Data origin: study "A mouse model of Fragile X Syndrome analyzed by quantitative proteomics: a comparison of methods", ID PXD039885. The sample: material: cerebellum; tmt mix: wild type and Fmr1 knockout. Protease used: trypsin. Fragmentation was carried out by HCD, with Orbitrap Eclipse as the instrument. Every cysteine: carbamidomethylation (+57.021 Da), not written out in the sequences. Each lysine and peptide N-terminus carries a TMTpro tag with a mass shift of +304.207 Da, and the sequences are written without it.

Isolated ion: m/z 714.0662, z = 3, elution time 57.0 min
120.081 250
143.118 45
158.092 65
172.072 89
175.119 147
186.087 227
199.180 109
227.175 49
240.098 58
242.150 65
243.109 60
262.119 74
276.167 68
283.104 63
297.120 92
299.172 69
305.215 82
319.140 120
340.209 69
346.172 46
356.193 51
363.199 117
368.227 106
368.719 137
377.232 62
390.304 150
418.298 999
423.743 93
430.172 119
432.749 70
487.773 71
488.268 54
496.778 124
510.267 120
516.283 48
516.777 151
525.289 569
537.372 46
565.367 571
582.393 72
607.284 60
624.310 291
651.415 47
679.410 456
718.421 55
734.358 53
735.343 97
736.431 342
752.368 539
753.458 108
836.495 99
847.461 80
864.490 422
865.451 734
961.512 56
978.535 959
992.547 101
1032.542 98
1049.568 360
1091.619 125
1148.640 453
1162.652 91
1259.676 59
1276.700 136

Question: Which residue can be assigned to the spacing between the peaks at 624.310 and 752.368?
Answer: The two peaks differ by 128.058; this matches glutamine (Q), residue mass 128.059.

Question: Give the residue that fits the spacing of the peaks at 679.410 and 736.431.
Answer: The match is glycine (G): gap 57.021, residue mass 57.021.

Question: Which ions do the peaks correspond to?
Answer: 175.119 [y1], 276.167 [y2], 363.199 [y3], 510.267 [y4], 624.310 [y5], 752.368 [y6], 865.451 [y7], 978.535 [y8], 1091.619 [y9], 1148.640 [y10], 1276.700 [y11], 418.298 [b1], 565.367 [b2], 679.410 [b3], 736.431 [b4], 864.490 [b5], 992.547 [b6], 1049.568 [b7], 1162.652 [b8], 158.092 [y1-NH3], 346.172 [y3-NH3], 607.284 [y5-NH3], 734.358 [y6-H2O], 735.343 [y6-NH3], 961.512 [y8-NH3], 1259.676 [y11-NH3], 718.421 [b4-H2O], 847.461 [b5-NH3], 1032.542 [b7-NH3], 390.304 [a1], 537.372 [a2], 651.415 [a3], 836.495 [a5], 172.072 [int NG], 186.087 [int GQ], 199.180 [int II-CO], 227.175 [int II], 242.150 [int IQ], 243.109 [int QN], 262.119 [int FN], 299.172 [int QGI], 319.140 [int FNG], 356.193 [int IQN], 120.081 [imm F], 305.215 [whole tag]

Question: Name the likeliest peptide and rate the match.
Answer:
#1 LFNGQQGIIIQNFSTR: confident, 99%

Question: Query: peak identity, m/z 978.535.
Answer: At m/z 978.535: y8, corresponding to the last 8 residues (IIQNFSTR), charge 1+.

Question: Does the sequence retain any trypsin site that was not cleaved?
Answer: No missed sites.